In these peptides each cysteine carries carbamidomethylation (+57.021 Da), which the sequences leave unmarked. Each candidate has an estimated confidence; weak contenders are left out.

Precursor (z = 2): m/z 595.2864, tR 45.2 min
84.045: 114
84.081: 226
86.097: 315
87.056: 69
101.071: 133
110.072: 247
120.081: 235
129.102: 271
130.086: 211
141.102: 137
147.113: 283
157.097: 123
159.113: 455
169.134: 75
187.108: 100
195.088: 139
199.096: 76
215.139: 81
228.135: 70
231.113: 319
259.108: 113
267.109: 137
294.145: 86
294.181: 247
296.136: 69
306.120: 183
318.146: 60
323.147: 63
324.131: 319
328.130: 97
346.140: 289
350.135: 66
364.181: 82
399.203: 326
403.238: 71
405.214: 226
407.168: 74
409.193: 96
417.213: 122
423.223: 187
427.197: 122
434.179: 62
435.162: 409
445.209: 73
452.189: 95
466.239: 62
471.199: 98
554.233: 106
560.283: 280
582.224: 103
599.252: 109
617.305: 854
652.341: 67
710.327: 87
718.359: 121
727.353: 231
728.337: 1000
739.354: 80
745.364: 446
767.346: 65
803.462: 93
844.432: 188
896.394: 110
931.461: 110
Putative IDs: {"[Gln->pyro-Glu]-QFSVQGHEFK": 0.99}
Modified residues: cyclisation to pyroglutamate on the N-terminus
Monoisotopic mass: 1188.5564 Da
Precursor error: +1.6 ppm
Precursor neutral mass: 1188.558 Da
Annotated peaks:
a1	84.045
Imm-K-17	84.081
Imm-Q	101.071
Imm-H	110.072
Imm-F	120.081
y1-18	129.102
y1-17	130.086
y1	147.113
internal-SV-28	159.113
internal-SV	187.108
internal-GH	195.088
internal-VQ	228.135
a2	231.113
b2	259.108
internal-HE	267.109
y2	294.181
internal-GHE-18	306.120
a3	318.146
internal-QGH	323.147
internal-GHE	324.131
b3-18	328.130
b3	346.140
y6-18^2	364.181
y3-18	405.214
a4	417.213
y3	423.223
b4-18	427.197
b4	445.209
internal-QGHE	452.189
y8^2	466.239
internal-GHEF	471.199
y4	560.283
y5	617.305
y6-18	727.353
y6-17	728.337
a7	739.354
y6	745.364
b7	767.346
y7	844.432
b8	896.394
y8	931.461

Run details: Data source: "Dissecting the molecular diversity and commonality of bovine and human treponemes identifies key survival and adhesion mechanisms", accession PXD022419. Sample conditions: organism: Treponema phagedenis; material: cell pellet. Proteins were cut into peptides with trypsin. Instrument = Q Exactive.